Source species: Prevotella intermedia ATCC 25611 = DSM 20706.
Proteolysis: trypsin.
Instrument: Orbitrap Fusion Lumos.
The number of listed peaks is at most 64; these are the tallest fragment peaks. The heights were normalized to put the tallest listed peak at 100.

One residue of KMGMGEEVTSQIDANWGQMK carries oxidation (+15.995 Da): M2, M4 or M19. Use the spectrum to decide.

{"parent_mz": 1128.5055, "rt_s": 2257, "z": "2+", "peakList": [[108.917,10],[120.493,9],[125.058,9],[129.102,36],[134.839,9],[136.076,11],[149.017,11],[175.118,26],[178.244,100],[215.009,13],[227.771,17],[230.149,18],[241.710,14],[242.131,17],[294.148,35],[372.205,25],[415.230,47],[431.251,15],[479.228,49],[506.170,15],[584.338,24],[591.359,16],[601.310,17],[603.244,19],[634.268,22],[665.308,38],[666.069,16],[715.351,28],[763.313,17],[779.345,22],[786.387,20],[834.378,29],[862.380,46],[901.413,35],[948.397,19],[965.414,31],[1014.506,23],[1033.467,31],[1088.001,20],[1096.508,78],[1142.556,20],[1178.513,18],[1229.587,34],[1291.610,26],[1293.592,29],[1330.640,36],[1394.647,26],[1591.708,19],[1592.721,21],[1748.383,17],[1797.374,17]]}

Localized to M19: KMGMGEEVTSQIDANWGQM(+15.99)K. The observation of y4 at 479.228, y5 at 665.308 and b8 at 862.380 is consistent with M19 and inconsistent with M4. A fit to y4 at 479.228, y5 at 665.308 and b8 at 862.380 is obtained with M19 and not with M2.

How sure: secure
Matched peaks: y1-H2O at 129.102 | y2-CH4SO at 230.149 | b2-H2O at 242.131 | y2 at 294.148 | y4-CH4SO at 415.230 | y4 at 479.228 | y5-CH4SO at 601.310 | b6 at 634.268 | y5 at 665.308 | y6-CH4SO at 715.351 | b7 at 763.313 | y6 at 779.345 | y7-CH4SO at 786.387 | b8 at 862.380 | y8-CH4SO at 901.413 | y8-NH3 at 948.397 | y8 at 965.414 | y9-CH4SO at 1014.506 | prec-CH4SO++ at 1096.508 | y10-CH4SO at 1142.556 | b11 at 1178.513 | y11-CH4SO at 1229.587 | b12 at 1291.610 | y11 at 1293.592 | y12-CH4SO at 1330.640 | y12 at 1394.647 | b15 at 1591.708 | b15 iso1 at 1592.721